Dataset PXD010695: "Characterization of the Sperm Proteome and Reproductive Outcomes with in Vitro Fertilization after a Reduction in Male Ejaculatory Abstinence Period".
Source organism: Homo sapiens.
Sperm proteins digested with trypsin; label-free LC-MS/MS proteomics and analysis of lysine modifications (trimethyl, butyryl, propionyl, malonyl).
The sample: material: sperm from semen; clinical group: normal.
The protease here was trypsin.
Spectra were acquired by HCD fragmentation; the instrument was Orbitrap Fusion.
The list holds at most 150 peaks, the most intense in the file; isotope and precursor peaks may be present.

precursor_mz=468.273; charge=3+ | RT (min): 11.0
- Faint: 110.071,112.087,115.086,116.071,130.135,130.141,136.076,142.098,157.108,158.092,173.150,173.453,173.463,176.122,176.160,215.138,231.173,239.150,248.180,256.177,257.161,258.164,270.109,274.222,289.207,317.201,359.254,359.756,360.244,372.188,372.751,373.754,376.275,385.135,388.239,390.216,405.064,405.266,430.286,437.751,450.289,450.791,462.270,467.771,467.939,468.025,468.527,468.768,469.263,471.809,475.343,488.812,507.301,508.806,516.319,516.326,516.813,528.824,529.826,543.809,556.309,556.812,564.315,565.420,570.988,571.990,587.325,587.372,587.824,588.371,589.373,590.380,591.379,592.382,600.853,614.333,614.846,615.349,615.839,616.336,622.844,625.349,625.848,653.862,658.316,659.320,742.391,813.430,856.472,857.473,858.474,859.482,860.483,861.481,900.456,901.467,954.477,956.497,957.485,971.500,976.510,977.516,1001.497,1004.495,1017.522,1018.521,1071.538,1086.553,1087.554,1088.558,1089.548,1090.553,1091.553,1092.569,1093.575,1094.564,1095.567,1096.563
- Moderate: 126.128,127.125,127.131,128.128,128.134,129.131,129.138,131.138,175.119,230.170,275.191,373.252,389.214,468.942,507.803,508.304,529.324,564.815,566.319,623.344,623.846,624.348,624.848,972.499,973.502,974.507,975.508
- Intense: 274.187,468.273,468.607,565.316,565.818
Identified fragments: {"112.087": "imm R-NH3", "126.128": "tag reporter", "127.125": "tag reporter", "127.131": "tag reporter", "128.128": "tag reporter", "128.134": "tag reporter", "129.131": "tag reporter", "129.138": "tag reporter", "130.135": "tag reporter", "130.141": "tag reporter", "131.138": "tag reporter", "157.108": "y1-H2O+", "158.092": "y1-NH3+", "175.119": "y1+", "176.122": "y1+ isotope", "230.170": "intact tag", "231.173": "intact tag isotope", "256.177": "y2-H2O+", "257.161": "y2-NH3+", "258.164": "y2-NH3+ isotope", "270.109": "internal PGD", "274.187": "y2+", "275.191": "y2+ isotope", "289.207": "a1+", "317.201": "b1+", "360.244": "a2+", "372.188": "y3-NH3+", "373.252": "b3++", "373.754": "b3++ isotope", "385.135": "internal PGDD", "388.239": "b2+", "389.214": "y3+", "390.216": "y3+ isotope", "450.289": "b5++", "450.791": "b5++ isotope", "462.270": "p-H2O+++", "468.273": "p+++", "468.607": "p+++ isotope", "468.942": "p+++ 2nd isotope", "507.803": "b6++", "508.304": "b6++ isotope", "508.806": "b6++ 2nd isotope", "543.809": "y8++", "556.309": "b7-H2O++", "556.812": "b7-H2O++ isotope", "565.316": "b7++", "565.818": "b7++ isotope", "566.319": "b7++ 2nd isotope", "614.846": "b8++", "615.349": "b8++ isotope", "658.316": "y6+", "659.320": "y6+ isotope"}
What it could be:
1. [TMT6plex]-SAK[TMT6plex]PGDDVR (high, 99%)
PTMs: a TMT 6/10/11-plex tag on the N-terminus and a TMT 6/10/11-plex tag on K3 | Formula: C54[13C]8H105N15[15N]2O19 | Matched intensity: 72% | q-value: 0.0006 | Protein match: Succinyl-CoA:3-ketoacid coenzyme A transferase 1, mitochondrial (OXCT1, P55809) | Residues: 294-302 | Protein's organism: Homo sapiens | Neutral mass: 1401.797 Da | Stretches of unproven order: P4-G5